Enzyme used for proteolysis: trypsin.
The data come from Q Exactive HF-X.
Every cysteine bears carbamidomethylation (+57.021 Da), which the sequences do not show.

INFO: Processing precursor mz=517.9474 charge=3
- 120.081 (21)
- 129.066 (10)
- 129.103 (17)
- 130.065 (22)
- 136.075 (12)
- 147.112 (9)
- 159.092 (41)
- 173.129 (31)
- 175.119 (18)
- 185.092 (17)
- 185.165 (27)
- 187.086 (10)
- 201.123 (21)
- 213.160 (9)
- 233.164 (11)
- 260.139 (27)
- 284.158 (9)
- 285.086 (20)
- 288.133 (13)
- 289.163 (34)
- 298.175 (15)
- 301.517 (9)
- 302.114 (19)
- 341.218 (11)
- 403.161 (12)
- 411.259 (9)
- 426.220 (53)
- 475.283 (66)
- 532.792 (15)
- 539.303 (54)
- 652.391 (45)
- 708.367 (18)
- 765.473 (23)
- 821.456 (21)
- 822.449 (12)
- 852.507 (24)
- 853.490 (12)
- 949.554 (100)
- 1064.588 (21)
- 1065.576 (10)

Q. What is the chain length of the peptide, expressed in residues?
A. 14 residues in total.

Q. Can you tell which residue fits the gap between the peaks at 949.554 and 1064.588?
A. It works out to 115.034, which fits aspartate (D) (residue mass 115.027).

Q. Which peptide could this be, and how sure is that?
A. ISTWDPSLLLHGGR
Estimated probability: 0.99

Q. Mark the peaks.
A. 949.554 = y9; 475.283 = y9^2; 539.303 = y5; 426.220 = y4; 652.391 = y6; 159.092 = Imm-W; 289.163 = y3; 173.129 = a2; 260.139 = internal TW-CO; 852.507 = y8; 765.473 = y7; 201.123 = b2; 1064.588 = y10; 302.114 = internal WD; 175.119 = y1; 185.092 = internal PS; 298.175 = internal PSL; 532.792 = y10^2; 288.133 = internal TW; 403.161 = internal TWD; 411.259 = internal PSLL; 284.158 = b3-H2O

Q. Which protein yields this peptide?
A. Apextrin C-terminal domain-containing protein (DPMN_001451, A0A9D4RQD1, Dreissena polymorpha), residues 411 to 424.